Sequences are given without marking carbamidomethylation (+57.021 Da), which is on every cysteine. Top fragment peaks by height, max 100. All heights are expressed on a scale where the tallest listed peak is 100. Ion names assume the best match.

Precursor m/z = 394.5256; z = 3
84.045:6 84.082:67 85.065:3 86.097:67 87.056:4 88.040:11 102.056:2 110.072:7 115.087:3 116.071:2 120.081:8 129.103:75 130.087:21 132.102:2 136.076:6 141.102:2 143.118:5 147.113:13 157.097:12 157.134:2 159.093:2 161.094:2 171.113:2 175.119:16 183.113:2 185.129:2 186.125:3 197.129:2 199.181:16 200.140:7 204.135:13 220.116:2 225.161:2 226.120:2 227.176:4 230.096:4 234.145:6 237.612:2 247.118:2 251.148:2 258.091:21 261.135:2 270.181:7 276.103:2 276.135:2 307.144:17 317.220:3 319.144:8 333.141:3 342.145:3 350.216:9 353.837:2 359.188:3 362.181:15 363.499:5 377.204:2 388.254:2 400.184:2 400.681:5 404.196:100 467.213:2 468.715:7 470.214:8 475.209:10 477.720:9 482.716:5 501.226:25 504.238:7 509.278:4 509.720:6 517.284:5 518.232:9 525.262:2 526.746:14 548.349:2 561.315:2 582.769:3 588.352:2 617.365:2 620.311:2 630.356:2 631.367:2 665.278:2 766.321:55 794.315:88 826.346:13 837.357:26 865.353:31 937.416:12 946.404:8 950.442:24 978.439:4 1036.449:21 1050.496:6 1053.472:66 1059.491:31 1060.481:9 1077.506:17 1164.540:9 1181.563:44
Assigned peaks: -
Matches: no reliable match

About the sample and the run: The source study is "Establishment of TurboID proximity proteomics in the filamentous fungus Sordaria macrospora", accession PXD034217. Sample origin: Sordaria macrospora. Recorded for this sample: material: mycelium; medium: Sordaria Westergaard's medium with 50 nM biotin and 40 mg/L arginine; time: 4 days growth; treatment: biotin boost 10 µM, 30 min; extract: biotin affinity purification (Strep-Tactin). The peptides result from digestion with trypsin. MS used: Q Exactive HF. Where isotope peaks gave a fragment's charge, it was converted to its singly charged m/z.